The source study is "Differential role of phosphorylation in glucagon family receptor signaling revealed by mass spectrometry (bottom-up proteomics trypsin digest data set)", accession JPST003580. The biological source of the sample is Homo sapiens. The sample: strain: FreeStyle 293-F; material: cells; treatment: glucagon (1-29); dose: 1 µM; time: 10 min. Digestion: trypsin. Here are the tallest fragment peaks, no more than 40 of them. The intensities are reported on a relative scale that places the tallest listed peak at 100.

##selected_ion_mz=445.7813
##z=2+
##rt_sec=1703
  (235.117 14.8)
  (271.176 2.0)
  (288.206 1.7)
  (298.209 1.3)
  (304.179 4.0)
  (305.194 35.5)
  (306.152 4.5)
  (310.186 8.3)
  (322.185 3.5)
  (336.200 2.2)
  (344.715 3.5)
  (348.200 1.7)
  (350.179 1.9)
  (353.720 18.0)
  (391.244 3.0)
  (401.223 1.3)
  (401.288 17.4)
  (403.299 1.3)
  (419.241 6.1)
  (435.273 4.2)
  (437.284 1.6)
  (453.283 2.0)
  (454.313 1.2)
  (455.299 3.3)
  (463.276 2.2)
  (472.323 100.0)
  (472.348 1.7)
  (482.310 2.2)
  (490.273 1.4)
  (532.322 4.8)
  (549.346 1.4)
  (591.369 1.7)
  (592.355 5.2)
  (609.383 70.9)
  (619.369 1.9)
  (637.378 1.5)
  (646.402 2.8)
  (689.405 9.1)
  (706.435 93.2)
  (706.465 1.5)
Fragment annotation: {"y4": 472.323, "y6": 706.435, "y5": 609.383, "y5^2": 305.194, "y6^2": 353.720, "y3": 401.288, "internal PH": 235.117, "y6-17": 689.405, "b4": 419.241, "y5-17": 592.355, "internal PHAIL": 532.322, "internal HAIL": 435.273, "internal HAI": 322.185, "y4-17": 455.299, "a4": 391.244, "y2-17": 271.176, "y2": 288.206, "internal LPH": 348.200, "b5": 490.273, "b4-18": 401.223, "y4-18": 454.313}
Ranked matches:
#1 ALPHAILR	99%
Modifications: none | Precursor error: -1.9 ppm | Share of listed intensity explained: 89% | Bond coverage: 5 of 7 | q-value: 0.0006 | Precursor neutral mass: 889.548 Da | Peptide ends: one end was not made by the enzyme | Residues whose order the peaks leave open: A1-L2, L7-R8